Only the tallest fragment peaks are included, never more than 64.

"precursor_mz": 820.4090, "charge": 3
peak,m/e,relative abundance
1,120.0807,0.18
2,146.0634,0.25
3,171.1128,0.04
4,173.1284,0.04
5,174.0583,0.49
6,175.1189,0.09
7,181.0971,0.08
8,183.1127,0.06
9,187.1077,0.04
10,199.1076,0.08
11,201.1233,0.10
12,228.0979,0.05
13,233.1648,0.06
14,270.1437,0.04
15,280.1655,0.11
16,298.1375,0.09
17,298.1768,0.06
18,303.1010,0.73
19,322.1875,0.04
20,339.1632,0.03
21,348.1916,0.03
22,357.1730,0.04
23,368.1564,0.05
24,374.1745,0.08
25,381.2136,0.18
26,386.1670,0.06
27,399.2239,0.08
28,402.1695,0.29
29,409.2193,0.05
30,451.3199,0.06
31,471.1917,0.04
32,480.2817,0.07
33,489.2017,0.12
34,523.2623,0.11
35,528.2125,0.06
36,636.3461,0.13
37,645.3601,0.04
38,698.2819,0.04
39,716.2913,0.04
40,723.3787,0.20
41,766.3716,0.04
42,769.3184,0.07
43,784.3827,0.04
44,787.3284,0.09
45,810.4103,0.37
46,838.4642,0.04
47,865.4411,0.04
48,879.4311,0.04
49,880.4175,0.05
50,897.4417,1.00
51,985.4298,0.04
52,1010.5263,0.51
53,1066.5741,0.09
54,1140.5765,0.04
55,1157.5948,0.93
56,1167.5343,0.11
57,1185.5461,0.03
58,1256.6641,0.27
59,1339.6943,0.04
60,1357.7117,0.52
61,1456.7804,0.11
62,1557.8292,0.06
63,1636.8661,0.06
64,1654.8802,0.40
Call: (+42.01)-MEVSGTSAPTVTVFISSSLNSFR (high, 99%)
Elemental formula: C107H171N27O37S; Error: +0.1 ppm; Explained intensity: 88%; Bond coverage: 19 of 22; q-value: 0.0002; Precursor neutral mass: 2458.205 Da; Residues whose order the peaks leave open: G5-A8
Assigned peaks:
  897.4417 y_8
  1157.5948 y_10
  303.1010 b_2
  1357.7117 y_12
  1010.5263 y_9
  174.0583 b_1
  1654.8802 y_15
  810.4103 y_7
  402.1695 b_3
  1256.6641 y_11
  146.0634 a_1
  723.3787 y_6
  120.0807 immonium F
  636.3461 y_5
  489.2017 b_4
  1456.7804 y_13
  280.1655 int PTV-H2O
  523.2623 y_4
  201.1233 int TV
  787.3284 b_8-H2O
  175.1189 y_1
  181.0971 int PT-H2O
  374.1745 a_3
  399.2239 int PTVT
  199.1076 int PT
  183.1127 int TV-H2O
  1636.8661 y_15-H2O
  1557.8292 y_14
  298.1768 int PTV
  528.2125 b_5-H2O
  409.2193 y_3
  880.4175 y_8-NH3
  187.1077 int VS
  1339.6943 y_12-H2O
  173.1284 int TV-CO
  645.3601 int PTVTVF
  1140.5765 y_10-NH3
  879.4311 y_8-H2O
  322.1875 y_2
  270.1437 int APT
  471.1917 b_4-H2O
  716.2913 b_7-H2O
  985.4298 b_10-H2O
  171.1128 int PT-CO
  1185.5461 b_12-H2O
  348.1916 int TVF

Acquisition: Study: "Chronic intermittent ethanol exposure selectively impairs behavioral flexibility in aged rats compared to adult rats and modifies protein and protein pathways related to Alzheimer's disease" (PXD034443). Organism: Rattus norvegicus. Cleaved with trypsin. MS instrument: Q Exactive HF.